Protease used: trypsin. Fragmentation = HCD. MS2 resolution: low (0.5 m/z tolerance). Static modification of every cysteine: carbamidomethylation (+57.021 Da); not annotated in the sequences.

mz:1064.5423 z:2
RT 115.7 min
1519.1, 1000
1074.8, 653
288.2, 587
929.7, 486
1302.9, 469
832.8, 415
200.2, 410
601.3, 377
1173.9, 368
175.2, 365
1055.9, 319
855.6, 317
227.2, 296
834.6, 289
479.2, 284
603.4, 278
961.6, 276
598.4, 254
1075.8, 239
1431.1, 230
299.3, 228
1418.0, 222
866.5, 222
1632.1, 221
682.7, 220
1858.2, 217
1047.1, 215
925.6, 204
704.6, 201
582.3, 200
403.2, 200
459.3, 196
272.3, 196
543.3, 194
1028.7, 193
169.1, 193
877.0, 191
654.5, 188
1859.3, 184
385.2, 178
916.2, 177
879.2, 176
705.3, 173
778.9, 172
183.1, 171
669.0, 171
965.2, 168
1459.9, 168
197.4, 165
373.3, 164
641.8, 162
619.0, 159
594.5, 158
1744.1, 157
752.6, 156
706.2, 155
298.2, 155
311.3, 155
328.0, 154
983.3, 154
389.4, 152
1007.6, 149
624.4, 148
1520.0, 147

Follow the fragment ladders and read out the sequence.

Taking the precursor at m/z 1064.5423 with its charge of 2+, we get a neutral mass of 2127.070 Da.

y ions: C-terminus first, starting mass water plus a proton (19.018):
y1 175.2: +156.2 = R
y2 288.2: +113.0 = L/I
y3 403.2: +115.0 = D
y5 603.4: +200.2 = maybe A + E, or L/I + S, or T + V; order not shown
y6 704.6: +101.2 = T
y7 832.8: +128.2 = K/Q
y8 961.6: +128.8 = E
y9 1074.8: +113.2 = L/I
y10 1173.9: +99.1 = V
y11 1302.9: +129.0 = E
y12 1418.0: +115.1 = D
y13 1519.1: +101.1 = T
y14 1632.1: +113.0 = L/I
y16 1858.2: +226.1 = maybe E + P, or L/I + L/I; order not shown
Step from the last y ion to MH+: 269.9 = maybe N + R; order not shown

These singly charged ions give only part of the sequence: (269.9 Da)(226.1 Da)LTDEVLE(K/Q)T(200.2 Da)DLR. L stands for leucine or isoleucine, which have the same mass.

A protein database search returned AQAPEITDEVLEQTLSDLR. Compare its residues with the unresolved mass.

The gap of 269.9 is AQA, calculated 270.133.
The gap of 226.1 is PE, calculated 226.095.
The gap of 200.2 is LS, calculated 200.116.
Calculated mass 2127.070 Da; observed 2127.070 Da.

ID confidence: 0.99
Fragment ions:
- 175.2: y1
- 183.1: b2-NH3
- 200.2: b2
- 288.2: y2
- 403.2: y3
- 479.2: b5-H2O
- 603.4: y5
- 704.6: y6
- 832.8: y7
- 929.7: y16 2+
- 961.6: y8
- 965.2: y17 2+
- 1055.9: precursor-H2O 2+
- 1074.8: y9
- 1075.8: y9 isotope
- 1173.9: y10
- 1302.9: y11
- 1418.0: y12
- 1519.1: y13
- 1520.0: y13 isotope
- 1632.1: y14
- 1744.1: y15-NH3
- 1858.2: y16
- 1859.3: y16 isotope